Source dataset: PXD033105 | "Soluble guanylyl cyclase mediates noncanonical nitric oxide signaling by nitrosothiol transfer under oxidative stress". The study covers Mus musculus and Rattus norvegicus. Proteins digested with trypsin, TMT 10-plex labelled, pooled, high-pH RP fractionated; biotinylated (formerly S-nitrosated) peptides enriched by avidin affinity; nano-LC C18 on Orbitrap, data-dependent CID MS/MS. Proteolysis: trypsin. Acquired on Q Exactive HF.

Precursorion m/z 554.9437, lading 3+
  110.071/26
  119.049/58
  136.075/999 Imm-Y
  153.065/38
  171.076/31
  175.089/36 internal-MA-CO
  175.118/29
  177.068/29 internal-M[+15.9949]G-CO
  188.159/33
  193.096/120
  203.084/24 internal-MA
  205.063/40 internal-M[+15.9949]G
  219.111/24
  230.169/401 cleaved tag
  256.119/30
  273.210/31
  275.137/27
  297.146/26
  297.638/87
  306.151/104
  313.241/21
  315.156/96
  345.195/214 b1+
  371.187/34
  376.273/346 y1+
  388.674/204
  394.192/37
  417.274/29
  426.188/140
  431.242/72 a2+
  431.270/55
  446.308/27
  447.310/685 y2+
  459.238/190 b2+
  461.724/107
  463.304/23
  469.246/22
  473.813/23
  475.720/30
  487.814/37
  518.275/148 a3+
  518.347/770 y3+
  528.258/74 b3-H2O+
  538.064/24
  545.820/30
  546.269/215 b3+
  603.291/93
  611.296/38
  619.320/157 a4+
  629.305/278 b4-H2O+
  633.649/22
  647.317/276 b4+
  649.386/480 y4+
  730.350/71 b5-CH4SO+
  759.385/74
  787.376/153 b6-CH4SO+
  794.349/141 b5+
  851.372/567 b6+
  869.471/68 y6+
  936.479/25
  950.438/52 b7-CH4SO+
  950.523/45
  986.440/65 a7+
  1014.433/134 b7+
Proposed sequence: [+229.1629]-DNSTM[+15.9949]GYMAAK[+229.1629] (prob. 99%)
Modifications: a TMT 6/10/11-plex tag on the N-terminus, oxidation on M5 and a TMT 6/10/11-plex tag on K11 | Formula: C64[13C]8H117N15[15N]2O23S2 | Calculated mass: 1661.8159 Da | Matched intensity: 78% | Backbone bonds with an ion: 10 of 10